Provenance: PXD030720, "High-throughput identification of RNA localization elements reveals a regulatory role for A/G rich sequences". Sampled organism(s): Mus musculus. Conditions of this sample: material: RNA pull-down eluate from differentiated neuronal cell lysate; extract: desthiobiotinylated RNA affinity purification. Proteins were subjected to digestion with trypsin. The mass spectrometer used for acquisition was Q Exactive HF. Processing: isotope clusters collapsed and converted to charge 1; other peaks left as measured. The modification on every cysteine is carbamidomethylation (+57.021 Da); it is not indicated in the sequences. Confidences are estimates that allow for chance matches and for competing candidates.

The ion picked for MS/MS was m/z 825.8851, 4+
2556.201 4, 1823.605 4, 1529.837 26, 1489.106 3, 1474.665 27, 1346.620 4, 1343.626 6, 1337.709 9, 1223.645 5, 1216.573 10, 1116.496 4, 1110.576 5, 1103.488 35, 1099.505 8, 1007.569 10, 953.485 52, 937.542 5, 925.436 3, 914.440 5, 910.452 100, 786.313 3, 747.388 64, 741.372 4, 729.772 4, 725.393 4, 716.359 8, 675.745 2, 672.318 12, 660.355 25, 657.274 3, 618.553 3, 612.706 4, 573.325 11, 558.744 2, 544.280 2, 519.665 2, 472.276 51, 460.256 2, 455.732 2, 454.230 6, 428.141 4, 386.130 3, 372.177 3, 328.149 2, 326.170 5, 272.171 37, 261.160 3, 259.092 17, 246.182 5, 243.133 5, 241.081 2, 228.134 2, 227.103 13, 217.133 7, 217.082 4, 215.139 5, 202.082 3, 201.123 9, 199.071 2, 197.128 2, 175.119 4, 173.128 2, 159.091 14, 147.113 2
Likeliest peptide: IGFPETAEEELEEIASENSDSIYSSTPEVK [0.90]
Formula: C142H218N32O58; Calculated mass: 3299.5093 Da; Explained intensity: 61%; Bond coverage: 13 of 29; Source protein: Serine-threonine kinase receptor-associated protein (Strap, Q9Z1Z2); Protein positions: 320-349; Species: Mus musculus; Observed mass: 3299.511 Da
Ions assigned: {"147.11": "y1", "173.13": "internal-SI-CO", "199.07": "internal-SE-H2O", "201.12": "internal-SI", "202.08": "internal-NS", "215.14": "internal-EL-CO", "217.08": "internal-SE", "227.10": "internal-PE", "241.08": "internal-EE-H2O", "243.13": "internal-EL", "246.18": "y2", "259.09": "internal-EE", "326.17": "internal-PEV", "328.15": "internal-PET", "372.18": "internal-EEL", "455.73": "y8²⁺", "472.28": "y4", "544.28": "b5", "573.33": "y5", "657.27": "internal-PETAEE", "660.36": "y6", "716.36": "b7", "747.39": "y7", "910.45": "y8", "1103.49": "b10", "1110.58": "y10", "1216.57": "b11", "1474.67": "b13"}